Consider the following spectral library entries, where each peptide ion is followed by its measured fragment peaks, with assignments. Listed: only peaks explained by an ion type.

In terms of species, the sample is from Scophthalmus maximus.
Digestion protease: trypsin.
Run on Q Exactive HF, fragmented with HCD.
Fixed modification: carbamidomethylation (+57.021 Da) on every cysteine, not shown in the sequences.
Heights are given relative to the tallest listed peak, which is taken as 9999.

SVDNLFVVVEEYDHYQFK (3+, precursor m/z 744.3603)
```
[110.072, 1936] "immonium H"
[120.081, 7726] "immonium F"
[129.102, 2893] "y1-H2O"
[136.076, 3353] "immonium Y"
[147.113, 2453] "y1"
[159.113, 9999] "a2"
[187.108, 3260] "b2"
[343.163, 2058] "DNL internal"
[722.373, 2094] "y5"
[757.379, 1566] "b7-H2O"
[778.386, 1347] "y12++"
[851.912, 2165] "y13++"
[1000.469, 1554] "y7"
[1258.538, 3074] "y9"
[1357.605, 2377] "y10"
[1456.680, 2089] "y11"
[1555.756, 1277] "y12"
```
Confidence: 0.99

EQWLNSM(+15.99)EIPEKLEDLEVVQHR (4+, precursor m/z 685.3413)
```
[159.092, 8388] "immonium W"
[175.119, 2464] "y1"
[201.124, 2467] "DL-CO internal"
[229.119, 2684] "DL internal"
[240.097, 3095] "b2-H2O"
[258.109, 2274] "b2"
[426.178, 3136] "b3-H2O"
[440.236, 2091] "y3"
[531.289, 2033] "y13+++"
[638.375, 2307] "y5"
[690.022, 1511] "y17+++"
[728.035, 2327] "y18+++"
[767.416, 1790] "y6"
[796.427, 9999] "y13++"
[917.494, 1762] "y15++"
[995.538, 5669] "y8"
```
Confidence: 0.99

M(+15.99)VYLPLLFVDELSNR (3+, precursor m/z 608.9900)
```
[120.081, 9999] "immonium F"
[136.076, 1262] "immonium Y"
[175.119, 1437] "y1"
[215.103, 652] "VD internal"
[219.118, 647] "a2"
[358.166, 774] "y6-H2O++"
[376.196, 1561] "y3"
[410.173, 1385] "b3"
[489.277, 2125] "y4"
[523.260, 1766] "b4"
[618.325, 1772] "y5"
[733.349, 8482] "y6"
[832.418, 3032] "y7"
[846.477, 2715] "b7"
[979.492, 1741] "y8"
[993.529, 981] "b8"
```
Confidence: 0.99

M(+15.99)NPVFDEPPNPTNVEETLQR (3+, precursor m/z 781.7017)
```
[120.081, 1887] "immonium F"
[171.112, 1798] "PT-CO internal"
[175.119, 1910] "y1"
[199.108, 1288] "PT internal"
[212.103, 1764] "NP internal"
[262.086, 5366] "b2"
[309.157, 4001] "PPN internal"
[430.210, 1721] "a4"
[458.206, 3488] "b4"
[459.223, 2389] "PVFD internal"
[517.308, 1848] "y4"
[585.294, 1080] "y10-NH3++"
[593.809, 6122] "y10++"
[605.275, 1739] "b5"
[646.353, 2939] "y5"
[699.350, 1156] "y12++"
[720.293, 2304] "b6"
[738.873, 2417] "y13-H2O++"
[739.372, 3056] "y13-NH3++"
[747.882, 9999] "y13++"
[775.396, 7885] "y6"
[832.322, 1852] "b7-NH3"
[849.344, 7885] "b7"
[874.464, 3715] "y7"
[988.509, 7309] "y8"
[1089.557, 2634] "y9"
[1157.508, 1593] "b10"
[1168.600, 1302] "y10-H2O"
[1169.595, 1398] "y10-NH3"
[1186.609, 8578] "y10"
[1300.640, 1361] "y11"
[1397.689, 2118] "y12"
```
Confidence: 0.99